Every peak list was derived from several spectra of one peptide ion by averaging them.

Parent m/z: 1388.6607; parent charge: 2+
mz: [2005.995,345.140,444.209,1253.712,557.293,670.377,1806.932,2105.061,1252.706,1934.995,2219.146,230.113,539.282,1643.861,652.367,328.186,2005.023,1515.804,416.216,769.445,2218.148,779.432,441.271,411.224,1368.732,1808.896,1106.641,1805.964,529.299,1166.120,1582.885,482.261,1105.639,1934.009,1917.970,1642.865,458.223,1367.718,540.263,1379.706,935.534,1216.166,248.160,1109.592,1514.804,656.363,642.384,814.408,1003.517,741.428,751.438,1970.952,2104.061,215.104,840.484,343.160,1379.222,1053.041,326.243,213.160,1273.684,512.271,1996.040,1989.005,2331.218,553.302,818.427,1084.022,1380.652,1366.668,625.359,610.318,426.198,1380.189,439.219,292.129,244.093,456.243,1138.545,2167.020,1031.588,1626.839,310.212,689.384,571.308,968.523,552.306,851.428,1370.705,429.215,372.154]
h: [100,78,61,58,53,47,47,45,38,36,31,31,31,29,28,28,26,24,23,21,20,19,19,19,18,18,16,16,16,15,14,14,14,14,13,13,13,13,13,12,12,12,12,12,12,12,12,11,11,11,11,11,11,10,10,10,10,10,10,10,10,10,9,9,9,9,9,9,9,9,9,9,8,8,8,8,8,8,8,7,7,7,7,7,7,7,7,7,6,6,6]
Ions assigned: 429.215 = b(4)-H2O+, 851.428 = y(7)+, 1003.517 = b(10)-H2O+, 1084.022 = y(19)++, 1138.545 = y(9)+, 1366.668 = y(11)+, 1380.189 = parent-NH3++, 1970.952 = y(17)+, 2167.020 = y(19)+
Assignment: EIGFYPVGTGPYELDTWNQTDFVK
Certainty: 60%
Other possibilities: none found

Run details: Sample source (organism): Escherichia coli. Which fragmentation method? HCD.